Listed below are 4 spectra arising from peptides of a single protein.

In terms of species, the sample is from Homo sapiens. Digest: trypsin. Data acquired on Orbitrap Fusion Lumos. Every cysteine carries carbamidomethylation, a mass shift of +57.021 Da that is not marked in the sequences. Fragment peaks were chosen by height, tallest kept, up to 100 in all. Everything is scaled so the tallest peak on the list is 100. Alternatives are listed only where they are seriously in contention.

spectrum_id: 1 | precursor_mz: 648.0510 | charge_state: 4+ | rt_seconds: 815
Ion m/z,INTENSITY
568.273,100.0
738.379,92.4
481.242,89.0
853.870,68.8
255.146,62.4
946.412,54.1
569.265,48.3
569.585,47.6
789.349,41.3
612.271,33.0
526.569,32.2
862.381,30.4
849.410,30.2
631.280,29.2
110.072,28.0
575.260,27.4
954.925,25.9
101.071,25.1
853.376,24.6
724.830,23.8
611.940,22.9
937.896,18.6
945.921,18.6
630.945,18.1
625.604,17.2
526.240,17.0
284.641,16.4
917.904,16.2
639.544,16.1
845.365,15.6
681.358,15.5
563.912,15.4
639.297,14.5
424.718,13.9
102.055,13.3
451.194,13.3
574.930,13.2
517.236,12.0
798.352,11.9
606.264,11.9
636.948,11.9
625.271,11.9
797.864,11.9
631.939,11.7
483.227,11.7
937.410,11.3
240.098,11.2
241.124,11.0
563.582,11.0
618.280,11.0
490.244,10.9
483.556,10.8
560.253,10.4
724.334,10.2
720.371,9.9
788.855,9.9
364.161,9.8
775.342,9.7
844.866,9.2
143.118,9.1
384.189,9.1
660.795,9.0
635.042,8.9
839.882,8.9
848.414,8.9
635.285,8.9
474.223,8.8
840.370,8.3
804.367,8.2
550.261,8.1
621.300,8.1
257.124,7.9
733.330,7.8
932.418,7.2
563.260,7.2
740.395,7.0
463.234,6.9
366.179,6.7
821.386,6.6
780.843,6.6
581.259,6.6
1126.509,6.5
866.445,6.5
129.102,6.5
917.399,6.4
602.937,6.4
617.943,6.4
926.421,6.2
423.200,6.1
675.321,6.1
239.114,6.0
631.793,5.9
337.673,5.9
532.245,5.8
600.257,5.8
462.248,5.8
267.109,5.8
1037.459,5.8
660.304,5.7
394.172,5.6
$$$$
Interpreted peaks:
- y(2), 255.146
- y(3), 384.189
- y(4), 481.242
- y(4) 2+, 241.124
- y(5), 568.273
- y(5) 2+, 284.641
- y(6), 681.358
- y(7), 738.379
- y(8), 866.445
- b(2), 257.124
- b(7), 821.386
- b(13) 2+, 733.330
- b(14) 2+, 797.864
- b(14) 3+, 532.245
- b(15) 2+, 862.381
- b(15) 3+, 575.260
- b(16) 2+, 926.421
- b(16) 3+, 617.943
- b(17) 2+, 954.925
- b(17) 3+, 636.948
- y(3)-H2O, 366.179
- y(4)-H2O, 463.234
- y(5)-H2O, 550.261
- y(7)-H2O, 720.371
- y(8)-H2O, 848.414
- y(8)-NH3, 849.410
- y(8)-H2O 2+, 424.718
- y(11)-NH3 2+, 618.280
- b(2)-H2O, 239.114
- b(2)-NH3, 240.098
- b(4)-NH3, 490.244
- b(6)-NH3, 675.321
- b(6)-H2O 2+, 337.673
- b(7)-NH3, 804.367
- b(8)-NH3, 932.418
- b(10)-NH3, 1126.509
- b(10)-H2O 2+, 563.260
- b(11)-H2O 2+, 631.793
- b(12)-H2O 2+, 660.304
- b(12)-NH3 2+, 660.795
- b(13)-H2O 2+, 724.334
- b(13)-NH3 2+, 724.830
- b(14)-H2O 2+, 788.855
- b(14)-NH3 2+, 789.349
- b(15)-H2O 2+, 853.376
- b(15)-NH3 2+, 853.870
- b(16)-H2O 2+, 917.399
- b(16)-NH3 2+, 917.904
- b(17)-H2O 2+, 945.921
- b(17)-NH3 2+, 946.412
- a(1), 101.071
- EH internal, 267.109
- PEH internal, 364.161
- SPEH internal, 451.194
- imm E, 102.055
- imm H, 110.072
Candidate sequences:
1. QQLHGQEQGHHGQEEQGLSPEHV (secure, 99%)

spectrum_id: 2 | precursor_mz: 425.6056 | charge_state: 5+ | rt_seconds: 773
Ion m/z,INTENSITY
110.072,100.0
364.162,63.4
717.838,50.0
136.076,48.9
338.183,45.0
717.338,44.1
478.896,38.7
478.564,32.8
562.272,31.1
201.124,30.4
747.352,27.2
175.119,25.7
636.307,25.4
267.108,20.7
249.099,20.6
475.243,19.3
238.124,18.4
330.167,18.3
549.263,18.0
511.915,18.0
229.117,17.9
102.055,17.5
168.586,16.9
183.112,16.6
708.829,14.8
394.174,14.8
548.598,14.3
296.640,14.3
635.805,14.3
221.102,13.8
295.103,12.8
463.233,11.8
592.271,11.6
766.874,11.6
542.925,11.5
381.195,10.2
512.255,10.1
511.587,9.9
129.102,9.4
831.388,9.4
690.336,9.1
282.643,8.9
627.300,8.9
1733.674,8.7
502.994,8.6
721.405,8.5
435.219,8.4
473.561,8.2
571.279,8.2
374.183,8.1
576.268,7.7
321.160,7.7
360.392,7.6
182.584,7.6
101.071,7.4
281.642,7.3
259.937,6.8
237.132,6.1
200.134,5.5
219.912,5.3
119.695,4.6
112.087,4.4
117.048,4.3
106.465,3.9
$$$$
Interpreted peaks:
- y(1), 175.119
- y(2), 338.183
- y(3), 475.243
- y(3) 2+, 238.124
- y(4), 562.272
- y(4) 2+, 281.642
- y(5), 690.336
- y(6), 747.352
- y(6) 2+, 374.183
- y(9) 2+, 571.279
- y(9) 3+, 381.195
- y(10) 2+, 635.805
- y(11) 2+, 717.338
- y(11) 3+, 478.564
- y(12) 2+, 766.874
- y(12) 3+, 511.587
- y(13) 2+, 831.388
- b(3), 364.162
- b(3) 2+, 182.584
- b(4), 463.233
- b(5), 592.271
- b(5) 2+, 296.640
- b(12) 2+, 717.838
- b(12) 3+, 478.896
- y(2)-NH3, 321.160
- y(10)-NH3 2+, 627.300
- b(12)-H2O 2+, 708.829
- VE-CO internal, 201.124
- VE internal, 229.117
- HV internal, 237.132
- EH-H2O internal, 249.099
- EH internal, 267.108
- imm Q, 101.071
- imm E, 102.055
- imm H, 110.072
- imm R-NH3, 112.087
- imm Y, 136.076
Candidate sequences:
1. PEHVEVYERTHGQSHYR (secure, 99%)

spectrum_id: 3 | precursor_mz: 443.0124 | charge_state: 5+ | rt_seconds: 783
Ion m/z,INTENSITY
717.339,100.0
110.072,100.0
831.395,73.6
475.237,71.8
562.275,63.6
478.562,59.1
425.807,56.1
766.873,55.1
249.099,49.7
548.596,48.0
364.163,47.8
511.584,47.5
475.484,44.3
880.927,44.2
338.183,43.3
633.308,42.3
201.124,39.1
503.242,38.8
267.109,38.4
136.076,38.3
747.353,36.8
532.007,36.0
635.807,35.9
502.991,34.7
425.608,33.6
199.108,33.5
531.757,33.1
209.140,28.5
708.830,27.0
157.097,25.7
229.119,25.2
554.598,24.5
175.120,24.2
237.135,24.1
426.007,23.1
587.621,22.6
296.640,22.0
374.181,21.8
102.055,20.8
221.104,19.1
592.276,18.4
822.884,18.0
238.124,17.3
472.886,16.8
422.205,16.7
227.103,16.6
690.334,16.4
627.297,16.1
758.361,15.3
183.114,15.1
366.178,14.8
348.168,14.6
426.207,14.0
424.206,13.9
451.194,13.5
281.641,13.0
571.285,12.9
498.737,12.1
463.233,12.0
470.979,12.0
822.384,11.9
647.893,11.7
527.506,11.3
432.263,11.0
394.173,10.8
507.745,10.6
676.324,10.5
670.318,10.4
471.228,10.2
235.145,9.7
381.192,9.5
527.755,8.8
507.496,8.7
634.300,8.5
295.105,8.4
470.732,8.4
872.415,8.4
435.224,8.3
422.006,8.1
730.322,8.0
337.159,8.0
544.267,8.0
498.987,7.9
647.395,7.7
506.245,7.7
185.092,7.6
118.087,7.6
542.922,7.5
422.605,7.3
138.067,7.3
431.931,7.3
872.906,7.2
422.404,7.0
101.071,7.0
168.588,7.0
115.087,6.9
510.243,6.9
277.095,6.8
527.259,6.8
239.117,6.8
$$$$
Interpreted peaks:
- y(1), 175.120
- y(2), 338.183
- y(3) 2+, 238.124
- y(4), 562.275
- y(4) 2+, 281.641
- y(5), 690.334
- y(6), 747.353
- y(6) 2+, 374.181
- y(9) 2+, 571.285
- y(9) 3+, 381.192
- y(10) 2+, 635.807
- y(10) 3+, 424.206
- y(11) 2+, 717.339
- y(11) 3+, 478.562
- y(12) 2+, 766.873
- y(12) 3+, 511.584
- y(13) 2+, 831.395
- y(13) 3+, 554.598
- y(14) 2+, 880.927
- y(14) 3+, 587.621
- y(15) 3+, 633.308
- y(16) 3+, 676.324
- y(17) 5+, 425.608
- b(2), 185.092
- b(4), 451.194
- y(4)-H2O, 544.267
- y(5)-NH3 2+, 337.159
- y(6)-NH3, 730.322
- y(10)-NH3 2+, 627.297
- y(11)-NH3 2+, 708.830
- y(12)-NH3 2+, 758.361
- y(13)-H2O 2+, 822.384
- y(13)-NH3 2+, 822.884
- y(14)-NH3 2+, 872.415
- a(2), 157.097
- PE-CO internal, 199.108
- VE-CO internal, 201.124
- HV-CO internal, 209.140
- PE internal, 227.103
- VE internal, 229.119
- HV internal, 237.135
- EH-H2O internal, 249.099
- EH internal, 267.109
- EHV-H2O internal, 348.168
- PEH internal, 364.163
- EHV internal, 366.178
- PEHV internal, 463.233
- PEHVE internal, 592.276
- imm Q, 101.071
- imm E, 102.055
- imm H, 110.072
- imm Y, 136.076
- y(17) 5+ M+1, 425.807
- y(17) 5+ M+2, 426.007
- y(17) 5+ M+3, 426.207
Candidate sequences:
1. SPEHVEVYERTHGQSHYR (secure, 99%)

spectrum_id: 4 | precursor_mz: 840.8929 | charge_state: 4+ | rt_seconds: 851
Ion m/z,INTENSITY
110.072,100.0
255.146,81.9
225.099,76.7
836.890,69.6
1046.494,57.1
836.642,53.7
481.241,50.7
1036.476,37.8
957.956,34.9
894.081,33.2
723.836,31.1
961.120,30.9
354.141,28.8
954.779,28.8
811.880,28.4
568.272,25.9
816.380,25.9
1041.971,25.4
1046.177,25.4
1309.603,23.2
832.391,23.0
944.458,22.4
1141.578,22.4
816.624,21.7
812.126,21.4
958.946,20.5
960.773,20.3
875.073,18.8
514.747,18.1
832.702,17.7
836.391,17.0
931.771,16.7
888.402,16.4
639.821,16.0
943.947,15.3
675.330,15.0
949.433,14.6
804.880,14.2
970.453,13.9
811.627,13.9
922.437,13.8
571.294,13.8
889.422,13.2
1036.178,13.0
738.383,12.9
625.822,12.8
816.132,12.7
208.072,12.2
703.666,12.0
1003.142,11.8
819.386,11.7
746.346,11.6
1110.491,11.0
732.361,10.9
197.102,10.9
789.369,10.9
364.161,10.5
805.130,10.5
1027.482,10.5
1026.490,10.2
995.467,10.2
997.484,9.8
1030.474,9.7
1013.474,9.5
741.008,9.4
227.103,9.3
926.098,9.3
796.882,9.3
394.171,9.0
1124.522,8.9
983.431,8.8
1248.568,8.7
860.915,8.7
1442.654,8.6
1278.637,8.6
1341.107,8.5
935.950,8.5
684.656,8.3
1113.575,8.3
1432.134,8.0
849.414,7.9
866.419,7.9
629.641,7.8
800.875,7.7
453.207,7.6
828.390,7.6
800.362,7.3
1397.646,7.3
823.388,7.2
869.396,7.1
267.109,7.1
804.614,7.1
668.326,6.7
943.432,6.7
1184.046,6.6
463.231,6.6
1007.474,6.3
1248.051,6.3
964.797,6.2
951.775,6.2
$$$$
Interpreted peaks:
- y(2), 255.146
- y(4), 481.241
- y(5), 568.272
- y(7), 738.383
- y(9), 995.467
- y(10), 1124.522
- y(12), 1309.603
- y(13) 2+, 723.836
- y(17) 2+, 949.433
- y(18) 2+, 1013.474
- y(19) 2+, 1041.971
- y(20) 2+, 1110.491
- y(26) 3+, 1003.142
- y(27) 3+, 1046.177
- b(2), 225.099
- b(3), 354.141
- b(4), 453.207
- b(8) 2+, 514.747
- b(9), 1141.578
- b(9) 2+, 571.294
- b(10), 1278.637
- b(10) 2+, 639.821
- b(11) 2+, 668.326
- b(12) 2+, 732.361
- b(13) 2+, 796.882
- b(14) 2+, 860.915
- b(15) 2+, 889.422
- b(16) 2+, 957.956
- b(17) 2+, 1026.490
- b(17) 3+, 684.656
- b(18) 3+, 703.666
- b(19) 3+, 746.346
- b(20) 3+, 789.369
- b(21) 2+, 1248.051
- b(21) 3+, 832.391
- b(22) 3+, 875.073
- b(23) 3+, 894.081
- b(24) 3+, 931.771
- b(25) 3+, 960.773
- y(4)-H2O, 463.231
- y(8)-NH3, 849.414
- y(15)-H2O 2+, 811.880
- b(18)-NH3 2+, 1046.494
- b(25)-NH3 2+, 1432.134
- a(2), 197.102
- parent-H2O 4+, 836.391
- parent-NH3 4+, 836.642
- PE internal, 227.103
- HE internal, 267.109
- PEH internal, 364.161
- imm H, 110.072
- parent-NH3 4+ M+1, 836.890
Candidate sequences:
1. SHEVYRQQLHGQEQGHHGQEEQGLSPEHV (secure, 99%)

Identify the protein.
Protamine-2 (PRM2, P04554).

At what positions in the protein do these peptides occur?
SHEVYRQQLHGQEQGHHGQEEQGLSPEHV (13-41), QQLHGQEQGHHGQEEQGLSPEHV (19-41), SPEHVEVYERTHGQSHYR (37-54), PEHVEVYERTHGQSHYR (38-54).

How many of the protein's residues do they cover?
Coverage 41% (42/102 residues).